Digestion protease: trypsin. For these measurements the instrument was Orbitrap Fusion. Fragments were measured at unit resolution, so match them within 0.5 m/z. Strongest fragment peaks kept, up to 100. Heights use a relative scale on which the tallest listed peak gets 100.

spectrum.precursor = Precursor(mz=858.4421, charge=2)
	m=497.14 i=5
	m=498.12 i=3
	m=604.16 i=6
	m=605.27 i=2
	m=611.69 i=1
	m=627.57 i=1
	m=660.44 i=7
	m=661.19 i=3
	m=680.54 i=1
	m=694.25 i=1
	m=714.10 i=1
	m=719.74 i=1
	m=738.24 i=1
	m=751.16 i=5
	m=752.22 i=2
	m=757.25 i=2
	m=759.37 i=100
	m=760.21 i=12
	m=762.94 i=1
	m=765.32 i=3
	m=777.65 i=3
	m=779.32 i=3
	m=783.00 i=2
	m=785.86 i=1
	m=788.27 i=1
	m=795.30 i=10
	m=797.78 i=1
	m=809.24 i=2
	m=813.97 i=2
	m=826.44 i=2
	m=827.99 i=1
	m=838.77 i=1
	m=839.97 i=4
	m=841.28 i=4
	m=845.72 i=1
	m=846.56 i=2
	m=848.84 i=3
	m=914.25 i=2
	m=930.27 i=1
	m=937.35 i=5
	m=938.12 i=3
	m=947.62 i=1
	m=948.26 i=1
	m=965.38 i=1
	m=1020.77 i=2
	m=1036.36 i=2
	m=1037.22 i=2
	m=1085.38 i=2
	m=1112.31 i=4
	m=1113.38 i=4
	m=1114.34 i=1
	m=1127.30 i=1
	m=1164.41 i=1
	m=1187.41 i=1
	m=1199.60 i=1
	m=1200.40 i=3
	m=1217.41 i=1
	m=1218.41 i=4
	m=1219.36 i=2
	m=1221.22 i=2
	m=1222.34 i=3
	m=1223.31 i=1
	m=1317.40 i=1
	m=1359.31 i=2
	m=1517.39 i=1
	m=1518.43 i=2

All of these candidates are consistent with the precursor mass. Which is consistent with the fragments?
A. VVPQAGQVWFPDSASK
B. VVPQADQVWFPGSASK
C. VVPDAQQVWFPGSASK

Selected: A, VVPQAGQVWFPDSASK. Tally of matched b and y ions: 14 for A, 6 for B and 4 for C.

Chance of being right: 99%
Peak labels:
y6 604.16
y7 751.16
y8 937.35
y14++ 759.37
b8 779.32
y6 M+1 605.27
y7 M+1 752.22